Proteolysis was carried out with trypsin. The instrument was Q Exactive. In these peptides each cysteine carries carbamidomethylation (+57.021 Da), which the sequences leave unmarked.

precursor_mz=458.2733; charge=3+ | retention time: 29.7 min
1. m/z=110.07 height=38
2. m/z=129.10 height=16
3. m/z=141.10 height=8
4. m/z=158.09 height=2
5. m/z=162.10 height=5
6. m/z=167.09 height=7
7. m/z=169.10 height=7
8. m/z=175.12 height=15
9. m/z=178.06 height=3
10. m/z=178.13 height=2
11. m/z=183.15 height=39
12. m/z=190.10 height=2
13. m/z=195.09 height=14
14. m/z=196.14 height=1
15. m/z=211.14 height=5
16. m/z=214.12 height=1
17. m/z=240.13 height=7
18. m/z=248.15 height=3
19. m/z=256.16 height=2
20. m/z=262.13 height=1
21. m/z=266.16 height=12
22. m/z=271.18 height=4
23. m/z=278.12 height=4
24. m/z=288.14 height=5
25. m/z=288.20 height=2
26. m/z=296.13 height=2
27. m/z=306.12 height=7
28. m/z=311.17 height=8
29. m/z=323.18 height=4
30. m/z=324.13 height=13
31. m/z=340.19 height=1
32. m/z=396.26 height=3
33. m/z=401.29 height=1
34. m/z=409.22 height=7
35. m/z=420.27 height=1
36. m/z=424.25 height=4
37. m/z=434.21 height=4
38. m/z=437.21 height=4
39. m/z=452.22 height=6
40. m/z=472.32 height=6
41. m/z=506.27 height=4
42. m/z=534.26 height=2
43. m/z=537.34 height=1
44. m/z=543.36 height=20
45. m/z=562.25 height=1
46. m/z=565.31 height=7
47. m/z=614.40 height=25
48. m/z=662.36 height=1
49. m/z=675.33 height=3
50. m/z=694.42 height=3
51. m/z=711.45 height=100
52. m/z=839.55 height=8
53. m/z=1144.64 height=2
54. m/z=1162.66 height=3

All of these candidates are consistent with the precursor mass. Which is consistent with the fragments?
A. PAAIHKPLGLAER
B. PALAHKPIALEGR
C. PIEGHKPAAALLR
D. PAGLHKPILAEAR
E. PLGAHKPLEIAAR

C, peptide PIEGHKPAAALLR. Matched b and y ions stand at 3 for A, 2 for B, 14 for C, 2 for D and 3 for E.

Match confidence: confident
Assigned peaks:
175.12 y1
288.20 y2
401.29 y3
472.32 y4
543.36 y5
614.40 y6
711.45 y7
839.55 y8
420.27 y8(2+)
1162.66 y11
211.14 b2
340.19 b3
534.26 b5
662.36 b6
158.09 y1-NH3
271.18 y2-NH3
694.42 y7-NH3
1144.64 y11-H2O
183.15 a2
506.27 a5
141.10 int. PA-CO
167.09 int. GH-CO
169.10 int. PA
195.09 int. GH
214.12 int. AAA
240.13 int. PAA
256.16 int. AAL
266.16 int. HK
306.12 int. EGH-H2O
311.17 int. PAAA
323.18 int. GHK
324.13 int. EGH
424.25 int. PAAAL
437.21 int. IEGH
452.22 int. EGHK
537.34 int. PAAALL
110.07 H immonium